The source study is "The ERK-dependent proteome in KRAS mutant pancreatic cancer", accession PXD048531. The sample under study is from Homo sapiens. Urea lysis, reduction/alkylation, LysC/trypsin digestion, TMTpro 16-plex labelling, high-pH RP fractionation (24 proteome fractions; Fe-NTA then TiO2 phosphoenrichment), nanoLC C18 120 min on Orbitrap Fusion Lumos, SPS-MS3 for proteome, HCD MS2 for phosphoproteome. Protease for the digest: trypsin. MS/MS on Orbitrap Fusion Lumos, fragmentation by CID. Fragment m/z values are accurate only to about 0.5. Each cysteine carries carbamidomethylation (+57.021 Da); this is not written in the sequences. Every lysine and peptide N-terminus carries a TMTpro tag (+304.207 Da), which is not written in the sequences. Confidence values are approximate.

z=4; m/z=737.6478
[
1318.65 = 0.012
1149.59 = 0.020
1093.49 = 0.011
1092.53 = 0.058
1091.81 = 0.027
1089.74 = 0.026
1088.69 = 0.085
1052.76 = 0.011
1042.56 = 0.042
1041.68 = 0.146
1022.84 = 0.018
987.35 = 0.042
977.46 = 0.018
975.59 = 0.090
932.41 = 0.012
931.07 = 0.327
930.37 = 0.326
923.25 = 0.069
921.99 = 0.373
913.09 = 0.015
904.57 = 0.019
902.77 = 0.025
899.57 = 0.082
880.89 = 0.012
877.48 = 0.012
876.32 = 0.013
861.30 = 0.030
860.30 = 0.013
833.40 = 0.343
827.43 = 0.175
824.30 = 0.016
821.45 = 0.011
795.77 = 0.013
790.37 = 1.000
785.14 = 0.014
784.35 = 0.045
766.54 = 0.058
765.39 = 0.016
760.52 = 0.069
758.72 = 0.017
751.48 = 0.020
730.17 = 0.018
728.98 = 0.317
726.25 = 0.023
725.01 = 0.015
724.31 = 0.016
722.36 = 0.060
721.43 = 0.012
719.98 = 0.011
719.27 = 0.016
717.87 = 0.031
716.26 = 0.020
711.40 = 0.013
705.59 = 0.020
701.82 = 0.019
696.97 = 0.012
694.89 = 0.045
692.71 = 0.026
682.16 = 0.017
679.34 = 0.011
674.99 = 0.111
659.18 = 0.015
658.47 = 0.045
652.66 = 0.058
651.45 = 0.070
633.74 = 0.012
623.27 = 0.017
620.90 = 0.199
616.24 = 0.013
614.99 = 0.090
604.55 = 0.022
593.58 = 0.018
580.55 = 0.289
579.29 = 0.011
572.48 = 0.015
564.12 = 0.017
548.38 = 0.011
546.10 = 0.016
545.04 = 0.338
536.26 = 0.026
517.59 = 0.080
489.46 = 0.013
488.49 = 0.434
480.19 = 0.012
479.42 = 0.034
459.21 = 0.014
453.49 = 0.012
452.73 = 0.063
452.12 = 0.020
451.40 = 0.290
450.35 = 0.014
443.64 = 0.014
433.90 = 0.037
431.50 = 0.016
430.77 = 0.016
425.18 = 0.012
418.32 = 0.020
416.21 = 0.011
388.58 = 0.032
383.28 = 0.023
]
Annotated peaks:
- 488.49: b7++
- 545.04: b8++ or y11+++
- 930.37: y13++
- 451.40: y1
- 580.55: y2
- 620.90: y13+++
- 1041.68: b16++
- 975.59: b7
- 614.99: y13-H2O+++ or y13-NH3+++
- 1088.69: b8
- 651.45: y3
- 987.35: y14++
- 433.90: y5++
- 383.28: y4++
- 604.55: b3
- 418.32: b1
Candidates, best first:
* LVSDGQALPEM(ox)EIHLQTNAEK	high, 99%
Formula: C115[13C]14H213N29[15N]4O42S | Precursor mass error: +0.1 ppm | Bond coverage: 9 of 20 | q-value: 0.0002 | Protein: Heat shock protein 75 kDa, mitochondrial (TRAP1, Q12931) | Residues: 131-151 | Order not fixed by the main ion series: V2-S3, D4-A7, P9-Q16